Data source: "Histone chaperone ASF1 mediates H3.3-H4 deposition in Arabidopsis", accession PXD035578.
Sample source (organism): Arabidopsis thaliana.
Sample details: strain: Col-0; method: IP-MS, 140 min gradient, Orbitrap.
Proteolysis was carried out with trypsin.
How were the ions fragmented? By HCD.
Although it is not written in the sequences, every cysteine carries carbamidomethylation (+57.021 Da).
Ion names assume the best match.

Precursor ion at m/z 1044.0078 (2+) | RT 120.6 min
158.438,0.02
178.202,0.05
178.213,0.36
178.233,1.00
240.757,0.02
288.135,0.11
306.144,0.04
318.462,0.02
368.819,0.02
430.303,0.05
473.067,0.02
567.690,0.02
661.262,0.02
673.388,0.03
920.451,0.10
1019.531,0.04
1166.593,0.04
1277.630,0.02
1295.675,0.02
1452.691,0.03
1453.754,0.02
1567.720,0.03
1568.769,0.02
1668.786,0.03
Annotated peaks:
ion	m/z
b3-H2O	288.135
b3	306.144
y4	430.303
y7	673.388
y9	920.451
y10	1019.531
y11	1166.593
y12-NH3	1277.630
y15	1567.720
y16	1668.786
Call: ASFITDGTQFVSCGADGLLK (strong, 90%)
Calculated mass: 2086.0041 Da
Intensity explained: 23%
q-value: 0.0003
Observed mass: 2086.001 Da
Order taken from the database: A1-F3, D6-Q9, S12-C13, G14-D16, G17-K20